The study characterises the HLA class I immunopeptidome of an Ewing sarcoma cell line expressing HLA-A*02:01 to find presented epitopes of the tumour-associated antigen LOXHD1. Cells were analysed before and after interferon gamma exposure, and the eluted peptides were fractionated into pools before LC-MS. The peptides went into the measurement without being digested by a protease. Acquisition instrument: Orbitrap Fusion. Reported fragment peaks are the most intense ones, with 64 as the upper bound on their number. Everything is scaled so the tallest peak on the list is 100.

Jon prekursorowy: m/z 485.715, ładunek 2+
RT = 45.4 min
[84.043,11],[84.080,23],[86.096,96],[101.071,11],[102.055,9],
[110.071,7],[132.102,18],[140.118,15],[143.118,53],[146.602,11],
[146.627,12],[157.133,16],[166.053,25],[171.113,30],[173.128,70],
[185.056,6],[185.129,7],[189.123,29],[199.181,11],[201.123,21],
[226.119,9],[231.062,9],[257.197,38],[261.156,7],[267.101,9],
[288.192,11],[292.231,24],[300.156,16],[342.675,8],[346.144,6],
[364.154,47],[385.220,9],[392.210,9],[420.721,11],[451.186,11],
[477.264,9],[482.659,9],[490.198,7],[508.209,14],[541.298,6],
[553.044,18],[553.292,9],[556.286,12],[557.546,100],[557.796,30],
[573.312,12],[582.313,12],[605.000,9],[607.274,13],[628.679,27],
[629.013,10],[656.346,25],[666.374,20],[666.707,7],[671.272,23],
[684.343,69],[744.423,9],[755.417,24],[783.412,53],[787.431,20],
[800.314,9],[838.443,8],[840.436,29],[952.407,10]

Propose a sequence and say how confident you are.
1. GLEYGSPTM(ox) (prob. 0.99)

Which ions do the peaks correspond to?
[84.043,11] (unknown),[84.080,23] (unknown),[86.096,96] (Imm-L/I),[101.071,11] (unknown),[102.055,9] (Imm-E),
[110.071,7] (unknown),[132.102,18] (unknown),[140.118,15] (unknown),[143.118,53] (a2),[146.602,11] (unknown),
[146.627,12] (unknown),[157.133,16] (unknown),[166.053,25] (y1),[171.113,30] (b2),[173.128,70] (unknown),
[185.056,6] (unknown),[185.129,7] (unknown),[189.123,29] (unknown),[199.181,11] (unknown),[201.123,21] (unknown),
[226.119,9] (unknown),[231.062,9] (unknown),[257.197,38] (unknown),[261.156,7] (unknown),[267.101,9] (y2),
[288.192,11] (unknown),[292.231,24] (unknown),[300.156,16] (b3),[342.675,8] (unknown),[346.144,6] (y3-H2O),
[364.154,47] (y3),[385.220,9] (unknown),[392.210,9] (unknown),[420.721,11] (unknown),[451.186,11] (y4),
[477.264,9] (unknown),[482.659,9] (unknown),[490.198,7] (y5-H2O),[508.209,14] (y5),[541.298,6] (unknown),
[553.044,18] (unknown),[553.292,9] (unknown),[556.286,12] (unknown),[557.546,100] (unknown),[557.796,30] (unknown),
[573.312,12] (unknown),[582.313,12] (unknown),[605.000,9] (unknown),[607.274,13] (b6),[628.679,27] (unknown),
[629.013,10] (unknown),[656.346,25] (unknown),[666.374,20] (unknown),[666.707,7] (unknown),[671.272,23] (y6),
[684.343,69] (unknown),[744.423,9] (unknown),[755.417,24] (unknown),[783.412,53] (unknown),[787.431,20] (unknown),
[800.314,9] (y7),[838.443,8] (unknown),[840.436,29] (unknown),[952.407,10] (unknown)
Further peaks fit a co-eluting peptide: RLDNGQVGL (2+, m/z 486.27): y1 132.102, y2 189.123, y3 288.192, b3 385.220, b5 556.286, b6 684.343, b7 783.412, b8 840.436